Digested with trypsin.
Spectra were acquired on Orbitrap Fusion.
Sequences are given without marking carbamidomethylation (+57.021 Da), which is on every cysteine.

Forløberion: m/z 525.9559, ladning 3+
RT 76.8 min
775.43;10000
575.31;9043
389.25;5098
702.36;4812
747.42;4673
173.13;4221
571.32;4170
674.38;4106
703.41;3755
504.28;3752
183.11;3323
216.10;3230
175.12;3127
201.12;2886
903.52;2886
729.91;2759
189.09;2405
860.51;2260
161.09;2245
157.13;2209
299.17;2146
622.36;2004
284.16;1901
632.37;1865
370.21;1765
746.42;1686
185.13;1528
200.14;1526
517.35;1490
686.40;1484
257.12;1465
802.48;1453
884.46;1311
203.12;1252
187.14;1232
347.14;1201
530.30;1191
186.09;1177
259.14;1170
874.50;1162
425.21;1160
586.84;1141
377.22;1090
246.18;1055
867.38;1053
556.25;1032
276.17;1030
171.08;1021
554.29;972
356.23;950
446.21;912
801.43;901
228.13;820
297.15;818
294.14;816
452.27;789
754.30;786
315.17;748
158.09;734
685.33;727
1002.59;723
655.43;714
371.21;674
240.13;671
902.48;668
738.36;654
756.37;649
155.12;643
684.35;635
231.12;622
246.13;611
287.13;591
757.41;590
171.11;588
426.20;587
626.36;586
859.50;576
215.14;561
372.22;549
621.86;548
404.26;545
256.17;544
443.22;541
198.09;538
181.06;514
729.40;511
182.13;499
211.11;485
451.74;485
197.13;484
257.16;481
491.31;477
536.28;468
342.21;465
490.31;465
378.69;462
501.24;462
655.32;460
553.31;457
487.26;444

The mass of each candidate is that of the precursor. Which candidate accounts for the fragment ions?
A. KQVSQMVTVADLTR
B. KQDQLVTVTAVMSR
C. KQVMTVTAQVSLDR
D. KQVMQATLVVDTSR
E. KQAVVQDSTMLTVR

Option: A; peptide: KQVSQMVTVADLTR. Ion types: b and y; matched: 15 for A, 2 for B, 4 for C, 4 for D and 2 for E.

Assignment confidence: very high, 99%
Annotated peaks: y1-NH3 158.09, y1 175.12, b2-NH3 240.13, b2 257.16, y2-NH3 259.14, y2 276.17, internal QVS-H2O 297.15, internal QVS 315.17, internal SQM 347.14, b3 356.23, y3-NH3 372.22, y3 389.25, internal VSQM 446.21, b8^2+ 451.74, y4 504.28, b5-H2O 553.31, b5-NH3 554.29, b5 571.32, y5 575.31, y6 674.38, b6-H2O 684.35, b6 702.36, y7 775.43, b7 801.43, y8 874.50, b8-H2O 884.46, b8 902.48